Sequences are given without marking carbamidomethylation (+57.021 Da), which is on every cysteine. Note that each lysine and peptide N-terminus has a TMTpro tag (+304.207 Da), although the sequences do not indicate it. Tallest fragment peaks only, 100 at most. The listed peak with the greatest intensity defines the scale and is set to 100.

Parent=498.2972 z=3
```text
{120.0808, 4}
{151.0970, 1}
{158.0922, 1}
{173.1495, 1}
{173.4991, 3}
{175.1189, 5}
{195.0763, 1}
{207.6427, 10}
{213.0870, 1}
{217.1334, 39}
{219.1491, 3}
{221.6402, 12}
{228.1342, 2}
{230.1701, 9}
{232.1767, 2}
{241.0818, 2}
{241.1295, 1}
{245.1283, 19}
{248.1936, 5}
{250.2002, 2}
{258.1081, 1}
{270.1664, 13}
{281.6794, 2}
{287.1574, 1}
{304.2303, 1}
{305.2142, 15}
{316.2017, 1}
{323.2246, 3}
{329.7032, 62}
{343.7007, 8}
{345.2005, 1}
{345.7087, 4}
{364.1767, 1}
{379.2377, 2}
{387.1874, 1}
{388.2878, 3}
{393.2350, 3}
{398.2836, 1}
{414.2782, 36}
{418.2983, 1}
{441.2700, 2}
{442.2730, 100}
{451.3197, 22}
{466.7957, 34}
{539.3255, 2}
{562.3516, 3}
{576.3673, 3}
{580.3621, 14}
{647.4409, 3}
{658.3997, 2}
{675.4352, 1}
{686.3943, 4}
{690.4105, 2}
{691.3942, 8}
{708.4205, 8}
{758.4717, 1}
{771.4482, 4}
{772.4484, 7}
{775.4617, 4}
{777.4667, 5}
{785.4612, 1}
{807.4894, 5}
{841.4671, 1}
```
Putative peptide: HPFVQEK, confident, 99%
Modifications: only the fixed ones; Molecular formula: C57[13C]14H111N13[15N]4O17; Calculated mass: 1491.8695 Da; Precursor mass error: +0.2 ppm; Matched intensity: 63%; Protein: Beta-adducin (Add2, Q05764); Residues: 385-391; Species: Rattus norvegicus; Neutral mass: 1491.870 Da; Stretches of unproven order: none
Peak labels: 451.3197 [y1] | 580.3621 [y2] | 708.4205 [y3] | 807.4894 [y4] | 442.2730 [b1] | 221.6402 [b1++] | 539.3255 [b2] | 270.1664 [b2++] | 686.3943 [b3] | 343.7007 [b3++] | 785.4612 [b4] | 393.2350 [b4++] | 562.3516 [y2-H2O] | 281.6794 [y2-H2O++] | 690.4105 [y3-H2O] | 691.3942 [y3-NH3] | 345.7087 [y3-H2O++] | 414.2782 [a1] | 658.3997 [a3] | 217.1334 [int PF-CO] | 228.1342 [int VQ] | 245.1283 [int PF] | 258.1081 [int QE] | 120.0808 [imm F] | 305.2142 [whole tag]

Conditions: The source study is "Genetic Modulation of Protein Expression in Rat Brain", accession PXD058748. Source species: Rattus norvegicus. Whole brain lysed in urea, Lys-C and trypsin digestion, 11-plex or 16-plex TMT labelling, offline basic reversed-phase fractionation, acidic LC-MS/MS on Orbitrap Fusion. Conditions of this sample: material: whole brain. The peptides come from proteins digested with trypsin. MS/MS on Orbitrap Fusion, fragmentation by HCD.